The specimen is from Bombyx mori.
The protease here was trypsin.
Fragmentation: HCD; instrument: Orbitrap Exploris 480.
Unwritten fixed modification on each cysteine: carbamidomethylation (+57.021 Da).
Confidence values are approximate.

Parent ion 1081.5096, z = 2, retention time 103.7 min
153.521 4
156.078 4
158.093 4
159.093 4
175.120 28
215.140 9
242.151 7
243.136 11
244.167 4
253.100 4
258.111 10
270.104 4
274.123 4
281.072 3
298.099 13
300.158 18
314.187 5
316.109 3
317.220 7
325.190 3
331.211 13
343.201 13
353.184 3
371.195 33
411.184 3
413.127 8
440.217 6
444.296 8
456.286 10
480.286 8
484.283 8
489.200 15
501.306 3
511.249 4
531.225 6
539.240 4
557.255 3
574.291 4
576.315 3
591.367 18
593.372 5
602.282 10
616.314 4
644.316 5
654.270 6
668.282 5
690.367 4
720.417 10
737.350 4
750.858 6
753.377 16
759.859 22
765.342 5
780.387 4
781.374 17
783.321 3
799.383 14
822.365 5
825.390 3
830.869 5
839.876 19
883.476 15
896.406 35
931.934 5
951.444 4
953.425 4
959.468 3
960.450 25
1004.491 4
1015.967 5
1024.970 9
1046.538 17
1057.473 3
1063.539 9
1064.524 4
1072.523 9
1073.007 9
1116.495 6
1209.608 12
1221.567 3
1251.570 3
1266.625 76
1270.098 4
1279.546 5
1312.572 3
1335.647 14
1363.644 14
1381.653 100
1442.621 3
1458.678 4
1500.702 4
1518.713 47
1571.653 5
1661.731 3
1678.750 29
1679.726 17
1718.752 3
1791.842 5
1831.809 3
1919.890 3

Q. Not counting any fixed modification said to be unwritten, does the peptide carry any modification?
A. Yes, this peptide has deamidation on N8.

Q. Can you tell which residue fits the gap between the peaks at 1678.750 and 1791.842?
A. Spacing 113.092 -> leucine or isoleucine (L/I), residue mass 113.084.

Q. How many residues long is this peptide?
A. It contains 18 residues.

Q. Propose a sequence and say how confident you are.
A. IEGALCHN[+0.9840]GYYYEFLGVR - 0.99

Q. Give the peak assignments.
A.
y11	1381.65
y10	1266.63
y12	1518.71
b8	896.41
b4	371.20
y13	1678.75
y1	175.12
y16^2	960.45
y12^2	759.86
y13^2	839.88
b3	300.16
y5	591.37
y8	1046.54
b7	781.37
a7	753.38
y7	883.48
y11-18	1363.64
y3	331.21
internal CH	298.10
a4	343.20
y9	1209.61
b2	243.14
internal EGA	258.11
y6	720.42
a5	456.29
a2	215.14
precursor-17^2	1073.01
y17^2	1024.97
y4	444.30
b5	484.28
internal CHN[+0.9840]	413.13
internal GAL	242.15
b10	1116.50
y12-18^2	750.86
b11	1279.55
b13	1571.65
y13-18^2	830.87
y14	1791.84
b6	644.32
y17-18^2	1015.97
y3-17	314.19
y15^2	931.93
y12-18	1500.70
b9	953.43
internal CH-28	270.10
y1-17	158.09
internal LC	274.12
y16-18^2	951.44
a6	616.31
y13-17	1661.73
b4-18	353.18
b14	1718.75
y16	1919.89
b12	1442.62
b15	1831.81
internal LCH	411.18

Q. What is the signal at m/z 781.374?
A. m/z 781.374, ion b7, the first 7 residues (IEGALCH), charge 1+.

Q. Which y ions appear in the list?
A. y1, y3, y4, y5, y6, y7, y8, y9, y10, y11, y12, y13, y14, y15, y16 and y17.

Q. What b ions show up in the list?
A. b2, b3, b4, b5, b6, b7, b8, b9, b10, b11, b12, b13, b14 and b15.

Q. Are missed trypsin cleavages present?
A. No missed sites.